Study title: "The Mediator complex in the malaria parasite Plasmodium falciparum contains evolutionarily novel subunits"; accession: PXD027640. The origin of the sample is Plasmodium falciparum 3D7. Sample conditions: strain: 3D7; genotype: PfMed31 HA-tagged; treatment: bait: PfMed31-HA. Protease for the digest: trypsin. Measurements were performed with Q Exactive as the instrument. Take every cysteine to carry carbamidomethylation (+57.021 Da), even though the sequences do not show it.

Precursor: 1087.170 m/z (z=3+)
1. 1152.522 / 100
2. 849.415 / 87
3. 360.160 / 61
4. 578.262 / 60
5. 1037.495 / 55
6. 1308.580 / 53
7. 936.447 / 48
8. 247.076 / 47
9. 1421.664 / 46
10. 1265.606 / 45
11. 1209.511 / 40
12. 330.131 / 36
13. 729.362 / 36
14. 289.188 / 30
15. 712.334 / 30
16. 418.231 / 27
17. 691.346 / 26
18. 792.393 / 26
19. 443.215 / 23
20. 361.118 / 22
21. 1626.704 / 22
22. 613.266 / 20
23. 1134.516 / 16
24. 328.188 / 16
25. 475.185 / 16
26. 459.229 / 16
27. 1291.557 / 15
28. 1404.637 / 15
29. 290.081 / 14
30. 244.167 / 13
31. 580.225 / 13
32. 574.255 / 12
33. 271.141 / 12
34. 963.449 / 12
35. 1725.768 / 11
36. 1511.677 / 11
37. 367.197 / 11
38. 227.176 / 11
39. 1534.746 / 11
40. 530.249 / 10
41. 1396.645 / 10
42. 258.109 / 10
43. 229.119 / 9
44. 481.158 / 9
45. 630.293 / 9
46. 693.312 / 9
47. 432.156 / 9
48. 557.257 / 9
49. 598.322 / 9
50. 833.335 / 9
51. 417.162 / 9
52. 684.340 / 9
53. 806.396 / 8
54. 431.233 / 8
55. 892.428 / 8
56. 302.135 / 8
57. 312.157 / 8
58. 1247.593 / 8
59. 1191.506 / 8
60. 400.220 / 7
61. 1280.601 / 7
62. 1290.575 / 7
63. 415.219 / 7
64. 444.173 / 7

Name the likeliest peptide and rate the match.
MDLVGNVYDSDVIIVDDMIDTSGTLCEAAK
Match probability: 0.99

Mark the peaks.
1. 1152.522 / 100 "y11"
2. 849.415 / 87 "y8"
3. 360.160 / 61 "b3"
4. 578.262 / 60 "y5"
5. 1037.495 / 55 "y10"
6. 1308.580 / 53 "b12"
7. 936.447 / 48 "y9"
8. 247.076 / 47 "b2"
9. 1421.664 / 46 "b13"
10. 1265.606 / 45 "y12"
11. 1209.511 / 40 "b11"
12. 330.131 / 36 "internal-VDD"
13. 729.362 / 36 "b7"
14. 289.188 / 30 "y3"
15. 712.334 / 30 "b7-NH3"
16. 418.231 / 27 "y4"
17. 691.346 / 26 "y6"
18. 792.393 / 26 "y7"
19. 443.215 / 23 "internal-IVDD"
20. 361.118 / 22 "internal-CEA"
21. 1626.704 / 22 "y15"
22. 613.266 / 20 "b6-NH3"
23. 1134.516 / 16 "y11-H2O"
24. 328.188 / 16 "internal-DLV"
25. 475.185 / 16 "internal-DDMI"
26. 459.229 / 16 "b4"
27. 1291.557 / 15 "b12-NH3"
28. 1404.637 / 15 "b13-NH3"
29. 290.081 / 14 "internal-CE"
30. 244.167 / 13 "?"
31. 580.225 / 13 "?"
32. 574.255 / 12 "?"
33. 271.141 / 12 "internal-VGN"
34. 963.449 / 12 "?"
35. 1725.768 / 11 "y16"
36. 1511.677 / 11 "y14"
37. 367.197 / 11 "?"
38. 227.176 / 11 "internal-II"
39. 1534.746 / 11 "b14"
40. 530.249 / 10 "?"
41. 1396.645 / 10 "y13"
42. 258.109 / 10 "?"
43. 229.119 / 9 "internal-DL"
44. 481.158 / 9 "internal-YDSD"
45. 630.293 / 9 "b6"
46. 693.312 / 9 "?"
47. 432.156 / 9 "internal-CEAA"
48. 557.257 / 9 "?"
49. 598.322 / 9 "?"
50. 833.335 / 9 "?"
51. 417.162 / 9 "internal-DSDV"
52. 684.340 / 9 "?"
53. 806.396 / 8 "?"
54. 431.233 / 8 "a4"
55. 892.428 / 8 "b8"
56. 302.135 / 8 "internal-SDV"
57. 312.157 / 8 "?"
58. 1247.593 / 8 "y12-H2O"
59. 1191.506 / 8 "b11-H2O"
60. 400.220 / 7 "y4-H2O"
61. 1280.601 / 7 "?"
62. 1290.575 / 7 "b12-H2O"
63. 415.219 / 7 "internal-SDVI"
64. 444.173 / 7 "?"

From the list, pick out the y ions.
y3, y4, y5, y6, y7, y8, y9, y10, y11, y12, y13, y14, y15 and y16.

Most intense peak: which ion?
m/z 1152.522 = y11; the last 11 residues (DTSGTLCEAAK), charge 1+.